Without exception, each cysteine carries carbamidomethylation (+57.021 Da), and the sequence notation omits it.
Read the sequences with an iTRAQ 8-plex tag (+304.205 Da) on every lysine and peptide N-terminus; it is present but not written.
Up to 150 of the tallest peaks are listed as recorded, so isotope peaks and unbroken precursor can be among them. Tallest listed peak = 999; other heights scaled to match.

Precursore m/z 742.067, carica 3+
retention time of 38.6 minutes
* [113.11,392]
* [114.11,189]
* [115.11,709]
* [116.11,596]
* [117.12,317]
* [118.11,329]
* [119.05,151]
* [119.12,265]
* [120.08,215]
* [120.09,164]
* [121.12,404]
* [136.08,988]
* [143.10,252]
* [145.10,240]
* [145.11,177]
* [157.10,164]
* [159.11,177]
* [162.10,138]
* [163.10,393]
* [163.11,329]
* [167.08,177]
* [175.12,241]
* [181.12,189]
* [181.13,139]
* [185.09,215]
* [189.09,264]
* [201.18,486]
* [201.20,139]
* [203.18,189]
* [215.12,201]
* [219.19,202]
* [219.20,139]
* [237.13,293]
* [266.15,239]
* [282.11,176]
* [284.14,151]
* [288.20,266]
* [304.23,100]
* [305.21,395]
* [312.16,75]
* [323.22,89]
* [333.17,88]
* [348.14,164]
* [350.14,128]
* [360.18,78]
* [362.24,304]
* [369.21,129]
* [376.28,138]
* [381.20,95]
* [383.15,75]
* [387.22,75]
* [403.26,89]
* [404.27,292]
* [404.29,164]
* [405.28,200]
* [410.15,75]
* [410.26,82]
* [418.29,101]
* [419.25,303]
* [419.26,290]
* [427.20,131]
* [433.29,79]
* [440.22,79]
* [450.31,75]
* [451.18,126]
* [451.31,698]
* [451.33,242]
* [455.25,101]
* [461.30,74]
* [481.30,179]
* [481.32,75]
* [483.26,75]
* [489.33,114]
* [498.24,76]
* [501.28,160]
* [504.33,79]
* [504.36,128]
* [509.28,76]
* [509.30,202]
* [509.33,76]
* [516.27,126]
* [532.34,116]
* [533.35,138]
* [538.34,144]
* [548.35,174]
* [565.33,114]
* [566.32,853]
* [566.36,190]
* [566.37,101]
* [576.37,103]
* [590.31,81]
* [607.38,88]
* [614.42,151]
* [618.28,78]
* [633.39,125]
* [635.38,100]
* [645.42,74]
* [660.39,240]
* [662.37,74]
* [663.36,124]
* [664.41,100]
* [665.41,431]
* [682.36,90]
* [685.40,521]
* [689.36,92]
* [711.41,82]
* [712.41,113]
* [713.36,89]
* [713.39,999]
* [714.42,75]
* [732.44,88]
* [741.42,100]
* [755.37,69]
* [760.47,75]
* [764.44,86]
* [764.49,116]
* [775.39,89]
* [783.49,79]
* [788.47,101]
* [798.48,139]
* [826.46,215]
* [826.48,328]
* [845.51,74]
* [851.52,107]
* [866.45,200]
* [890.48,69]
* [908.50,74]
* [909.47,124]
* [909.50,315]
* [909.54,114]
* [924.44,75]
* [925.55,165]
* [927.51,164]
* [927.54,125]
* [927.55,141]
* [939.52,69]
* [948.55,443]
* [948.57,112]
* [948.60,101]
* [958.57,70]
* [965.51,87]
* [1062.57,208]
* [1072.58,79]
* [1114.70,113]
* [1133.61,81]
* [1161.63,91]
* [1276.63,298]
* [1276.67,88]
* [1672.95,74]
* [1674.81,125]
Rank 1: GFGFITYADPSVVDK
Probability correct: 99%
Lower-ranked matches: none close
Mods: only the fixed ones | Chemical formula: C90[13C]14H158N22[15N]2O29 | Bonds covered: 13 of 14 | Measured neutral mass: 2223.179 Da | Stretches of unproven order: Y7-A8
Matched peaks: y1 (451.31); y2 (566.36); y3 (665.41); y4 (764.49); y5 (851.52); y6 (948.57); b1 (362.24); b2 (509.30); b3 (566.32); b4 (713.39); b5 (826.48); b6 (927.54); b8 (1161.63); b9 (1276.67); b6-H2O (909.50); b7-H2O (1072.58); a3 (538.34); a4 (685.40); imm Y (136.08); reporter ion (113.11); reporter ion (114.11); reporter ion (115.11); reporter ion (116.11); reporter ion (117.12); reporter ion (118.11); reporter ion (119.12)

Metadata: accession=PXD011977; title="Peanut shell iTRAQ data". The specimen is from Arachis hypogaea. Sample conditions: run type: fraction series; material: shell; extract: high-pH reversed-phase peptide fraction; itraq channels: mixed treatment conditions. Proteolysis: trypsin. Acquisition instrument: TripleTOF 5600.